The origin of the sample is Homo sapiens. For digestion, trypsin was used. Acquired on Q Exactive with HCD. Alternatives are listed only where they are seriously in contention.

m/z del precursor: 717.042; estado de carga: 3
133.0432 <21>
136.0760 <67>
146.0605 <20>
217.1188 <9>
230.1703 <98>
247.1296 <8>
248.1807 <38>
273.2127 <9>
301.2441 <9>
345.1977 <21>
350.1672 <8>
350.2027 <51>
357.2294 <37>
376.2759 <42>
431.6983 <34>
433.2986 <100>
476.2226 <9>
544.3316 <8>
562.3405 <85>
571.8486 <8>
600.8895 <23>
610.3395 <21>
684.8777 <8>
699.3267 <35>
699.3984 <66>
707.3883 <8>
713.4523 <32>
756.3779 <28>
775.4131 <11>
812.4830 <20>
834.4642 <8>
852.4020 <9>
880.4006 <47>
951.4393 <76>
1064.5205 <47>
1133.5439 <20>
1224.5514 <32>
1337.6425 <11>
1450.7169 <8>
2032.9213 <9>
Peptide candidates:
1) [+229.1629]-DNNGSYALC[+57.0215]LLHEGK[+229.1629] (very high)
Mods: a TMT 6/10/11-plex tag on the N-terminus, carbamidomethylation on C9 and a TMT 6/10/11-plex tag on K15; Calculated monoisotopic mass: 2148.1039 Da; Share of listed intensity explained: 70%; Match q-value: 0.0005; Species: Homo sapiens; Neutral mass: 2148.104 Da; Residues whose order the peaks leave open: N2-Y6
Labelled peaks: {"imm. C(cam)": 133.0432, "imm. Y": 136.0760, "tag ion": 230.1703, "b(1)": 345.1977, "y(4)²⁺": 350.2027, "y(1)": 376.2759, "y(2)": 433.2986, "y(3)-H2O": 544.3316, "y(3)": 562.3405, "b(5)-H2O": 699.3267, "y(4)": 699.3984, "y(5)": 812.4830, "a(6)": 852.4020, "b(6)": 880.4006, "b(7)": 951.4393, "b(8)": 1064.5205, "b(9)": 1224.5514, "b(10)": 1337.6425, "b(11)": 1450.7169}